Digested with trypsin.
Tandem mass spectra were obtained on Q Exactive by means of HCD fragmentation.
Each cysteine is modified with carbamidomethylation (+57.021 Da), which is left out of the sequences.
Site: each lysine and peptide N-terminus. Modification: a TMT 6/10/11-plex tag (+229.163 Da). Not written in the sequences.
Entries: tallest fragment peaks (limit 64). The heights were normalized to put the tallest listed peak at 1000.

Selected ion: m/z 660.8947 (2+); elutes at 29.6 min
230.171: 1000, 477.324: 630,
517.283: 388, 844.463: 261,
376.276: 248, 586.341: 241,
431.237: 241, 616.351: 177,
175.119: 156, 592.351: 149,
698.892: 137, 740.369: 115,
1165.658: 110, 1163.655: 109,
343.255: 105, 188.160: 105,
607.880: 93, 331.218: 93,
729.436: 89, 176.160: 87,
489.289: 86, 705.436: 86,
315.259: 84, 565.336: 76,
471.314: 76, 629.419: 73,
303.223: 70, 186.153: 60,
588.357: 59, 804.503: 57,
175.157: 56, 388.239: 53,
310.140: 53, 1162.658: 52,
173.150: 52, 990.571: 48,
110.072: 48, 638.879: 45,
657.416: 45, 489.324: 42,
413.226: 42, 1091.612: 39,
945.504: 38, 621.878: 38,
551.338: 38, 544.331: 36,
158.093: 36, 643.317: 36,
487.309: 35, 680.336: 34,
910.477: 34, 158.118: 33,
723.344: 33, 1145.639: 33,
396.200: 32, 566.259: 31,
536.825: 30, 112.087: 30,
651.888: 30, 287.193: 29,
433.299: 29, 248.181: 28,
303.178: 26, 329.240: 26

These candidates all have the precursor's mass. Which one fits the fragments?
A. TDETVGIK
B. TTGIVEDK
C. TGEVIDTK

C. Per candidate, the matched b and y ions number 4 for A, 5 for B and 13 for C.

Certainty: 99%
Peak labels: {"whole tag": 230.171, "a1": 303.223, "b1": 331.218, "y1": 376.276, "b2": 388.239, "y2": 477.324, "a3": 489.289, "b3": 517.283, "a4": 588.357, "y3": 592.351, "b4": 616.351, "p-H2O^2": 651.888, "y4": 705.436, "b5": 729.436, "y5": 804.503, "b6": 844.463, "b7": 945.504, "y7": 990.571}